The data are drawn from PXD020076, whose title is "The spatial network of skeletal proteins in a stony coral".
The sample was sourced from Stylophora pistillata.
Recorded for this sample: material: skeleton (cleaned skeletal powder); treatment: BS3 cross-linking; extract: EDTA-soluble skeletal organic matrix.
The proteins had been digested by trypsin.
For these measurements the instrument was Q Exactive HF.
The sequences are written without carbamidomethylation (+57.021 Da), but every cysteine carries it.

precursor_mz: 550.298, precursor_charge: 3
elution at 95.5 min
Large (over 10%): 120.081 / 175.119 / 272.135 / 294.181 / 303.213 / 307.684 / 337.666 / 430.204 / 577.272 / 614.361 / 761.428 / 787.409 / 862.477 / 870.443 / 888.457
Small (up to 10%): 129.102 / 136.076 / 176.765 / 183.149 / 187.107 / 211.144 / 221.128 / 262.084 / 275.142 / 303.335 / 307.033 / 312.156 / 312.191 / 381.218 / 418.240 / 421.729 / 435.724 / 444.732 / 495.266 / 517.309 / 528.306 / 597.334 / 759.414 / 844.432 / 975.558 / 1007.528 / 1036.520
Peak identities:
120.081	F immonium
175.119	y1
183.149	int. PL-CO
211.144	int. PL
272.135	b2
294.181	int. PLT-H2O
303.213	y2
307.684	y5^2+
312.156	int. PVD
312.191	int. PLT
337.666	b6^2+
381.218	y6^2+
418.240	y3
430.204	b4
435.724	b8-H2O^2+
444.732	b8^2+
517.309	y4
577.272	b5
597.334	y5-NH3
614.361	y5
759.414	a7
761.428	y6
787.409	b7
862.477	y7
870.443	b8-H2O
888.457	b8
975.558	y8
Sequence: RN[Deamidated]SAFPLTFPVDKR
Chance of being right: 99%
Alternative assignments: none
Modified residues: deamidation on N2; Formula: C75H117N21O21; Calculated monoisotopic mass: 1647.8733 Da; Explained intensity: 91%; Bonds covered: 11 of 13; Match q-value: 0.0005; Organism: Stylophora pistillata; Neutral mass: 1647.872 Da; Stretches of unproven order: R1-N2, S3-A4